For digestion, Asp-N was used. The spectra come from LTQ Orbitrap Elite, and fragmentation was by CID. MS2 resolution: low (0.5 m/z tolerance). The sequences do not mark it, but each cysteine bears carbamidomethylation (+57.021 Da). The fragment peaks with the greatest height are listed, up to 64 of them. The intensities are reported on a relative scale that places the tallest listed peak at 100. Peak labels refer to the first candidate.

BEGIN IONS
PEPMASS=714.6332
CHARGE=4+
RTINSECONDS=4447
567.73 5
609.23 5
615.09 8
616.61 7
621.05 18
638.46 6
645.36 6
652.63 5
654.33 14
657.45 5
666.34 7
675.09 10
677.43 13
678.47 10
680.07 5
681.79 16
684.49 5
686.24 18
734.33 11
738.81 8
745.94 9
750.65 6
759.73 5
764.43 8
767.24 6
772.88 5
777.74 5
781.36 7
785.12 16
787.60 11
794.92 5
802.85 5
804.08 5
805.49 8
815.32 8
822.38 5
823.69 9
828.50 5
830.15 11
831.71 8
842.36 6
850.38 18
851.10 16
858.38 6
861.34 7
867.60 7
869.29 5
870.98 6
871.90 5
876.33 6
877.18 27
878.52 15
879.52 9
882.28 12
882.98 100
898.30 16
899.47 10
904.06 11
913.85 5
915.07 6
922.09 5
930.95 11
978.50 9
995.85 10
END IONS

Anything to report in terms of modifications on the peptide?
Yep: acetylation on the N-terminus.

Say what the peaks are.
677.43 y5 | 764.43 y6 | 878.52 y7 | 978.50 b9-18 | 850.38 y15^2+ or b8-17 | 879.52 y7 iso1

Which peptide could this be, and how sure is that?
[Acetyl]-PAGTKEQIECPLKGVTLLNSPRYNK (prob. 99%)

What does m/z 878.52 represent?
At m/z 878.52 the ion is y7, which denotes the last 7 residues (NSPRYNK), charge 1+.

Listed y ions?
y5, y6 and y7.